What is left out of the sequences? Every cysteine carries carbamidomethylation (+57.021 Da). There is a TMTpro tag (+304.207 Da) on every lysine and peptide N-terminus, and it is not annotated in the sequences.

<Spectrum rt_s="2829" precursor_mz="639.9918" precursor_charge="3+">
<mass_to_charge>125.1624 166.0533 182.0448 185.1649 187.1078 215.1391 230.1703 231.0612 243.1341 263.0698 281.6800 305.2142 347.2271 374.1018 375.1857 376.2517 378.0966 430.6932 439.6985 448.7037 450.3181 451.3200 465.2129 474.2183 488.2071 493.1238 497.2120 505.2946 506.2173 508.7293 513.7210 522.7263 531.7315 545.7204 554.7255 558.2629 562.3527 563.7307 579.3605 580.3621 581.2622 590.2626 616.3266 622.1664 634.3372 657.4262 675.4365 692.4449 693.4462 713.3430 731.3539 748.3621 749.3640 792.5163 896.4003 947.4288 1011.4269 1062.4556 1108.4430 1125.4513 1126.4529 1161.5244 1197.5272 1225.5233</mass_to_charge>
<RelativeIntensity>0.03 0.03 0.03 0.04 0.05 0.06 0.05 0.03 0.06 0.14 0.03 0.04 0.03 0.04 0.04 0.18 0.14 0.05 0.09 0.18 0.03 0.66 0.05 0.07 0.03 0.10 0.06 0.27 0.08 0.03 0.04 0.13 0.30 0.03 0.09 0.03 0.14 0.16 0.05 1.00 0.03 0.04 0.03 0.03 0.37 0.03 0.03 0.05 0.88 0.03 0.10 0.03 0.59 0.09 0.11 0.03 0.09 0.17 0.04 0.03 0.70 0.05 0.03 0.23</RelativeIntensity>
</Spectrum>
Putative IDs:
  AEEDM(ox)DDVLEK (99%)
Modifications: oxidation on M5
Error: +0.1 ppm
Intensity explained: 76%
Backbone bonds with an ion: 10 of 10
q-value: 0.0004
Source protein: Microtubule-associated protein 1B (Map1b, P14873)
Measured neutral mass: 1916.954 Da
Peak labels: 215.1391 = int. LE-CO; 231.0612 = int. DD; 243.1341 = int. LE; 263.0698 = int. DM(ox); 281.6800 = y(2)-H2O++; 305.2142 = cleaved tag; 347.2271 = y(3)++; 376.2517 = b(1)+; 378.0966 = int. DM(ox)D; 451.3200 = y(1)+; 493.1238 = int. DM(ox)DD; 505.2946 = b(2)+; 562.3527 = y(2)-H2O+; 580.3621 = y(2)+; 616.3266 = b(3)-H2O+; 634.3372 = b(3)+; 675.4365 = y(3)-H2O+; 693.4462 = y(3)+; 731.3539 = b(4)-H2O+; 749.3640 = b(4)+; 792.5163 = y(4)+; 896.4003 = b(5)+; 947.4288 = b(6)-CH4SO+; 1011.4269 = b(6)+; 1062.4556 = b(7)-CH4SO+; 1108.4430 = b(7)-H2O+; 1126.4529 = b(7)+; 1161.5244 = b(8)-CH4SO+; 1197.5272 = a(8)+; 1225.5233 = b(8)+

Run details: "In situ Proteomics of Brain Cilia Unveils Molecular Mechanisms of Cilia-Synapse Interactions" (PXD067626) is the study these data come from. Material from Mus musculus was analysed. The sample: extract: streptavidin-enriched biotinylated proteins; fraction: fraction 1. Enzyme: trypsin. The method of fragmentation was HCD.